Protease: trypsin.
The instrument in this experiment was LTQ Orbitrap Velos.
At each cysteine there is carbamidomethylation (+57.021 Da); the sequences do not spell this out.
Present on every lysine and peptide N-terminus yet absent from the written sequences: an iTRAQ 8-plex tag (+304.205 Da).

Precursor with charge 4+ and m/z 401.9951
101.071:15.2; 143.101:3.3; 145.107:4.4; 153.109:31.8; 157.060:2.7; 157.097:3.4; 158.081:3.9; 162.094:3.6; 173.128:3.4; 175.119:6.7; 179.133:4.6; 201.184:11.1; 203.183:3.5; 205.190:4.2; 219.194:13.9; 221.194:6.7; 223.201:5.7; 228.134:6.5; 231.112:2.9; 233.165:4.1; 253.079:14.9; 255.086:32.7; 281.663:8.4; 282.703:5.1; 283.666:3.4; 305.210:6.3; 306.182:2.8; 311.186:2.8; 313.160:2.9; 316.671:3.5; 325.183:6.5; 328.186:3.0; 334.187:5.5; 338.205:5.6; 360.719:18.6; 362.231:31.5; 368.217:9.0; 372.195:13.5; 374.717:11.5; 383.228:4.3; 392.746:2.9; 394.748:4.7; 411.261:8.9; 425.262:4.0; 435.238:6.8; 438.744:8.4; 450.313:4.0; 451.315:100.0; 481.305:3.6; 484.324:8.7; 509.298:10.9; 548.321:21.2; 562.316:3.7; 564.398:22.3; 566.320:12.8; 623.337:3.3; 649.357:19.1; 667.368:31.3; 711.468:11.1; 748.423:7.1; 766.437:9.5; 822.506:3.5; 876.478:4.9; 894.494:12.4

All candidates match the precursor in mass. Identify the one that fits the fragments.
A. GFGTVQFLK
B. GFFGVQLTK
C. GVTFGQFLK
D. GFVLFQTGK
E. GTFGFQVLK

A

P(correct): 99%
Assigned peaks: imm. Q at 101.07 | int. VQ at 228.13 | y2^2 at 282.70 | whole tag at 305.21 | b1 at 362.23 | y1 at 451.32 | a2 at 481.31 | b2 at 509.30 | y2 at 564.40 | b3 at 566.32 | b4-H2O at 649.36 | b4 at 667.37 | y3 at 711.47 | b5-H2O at 748.42 | b5 at 766.44 | b6-H2O at 876.48 | b6 at 894.49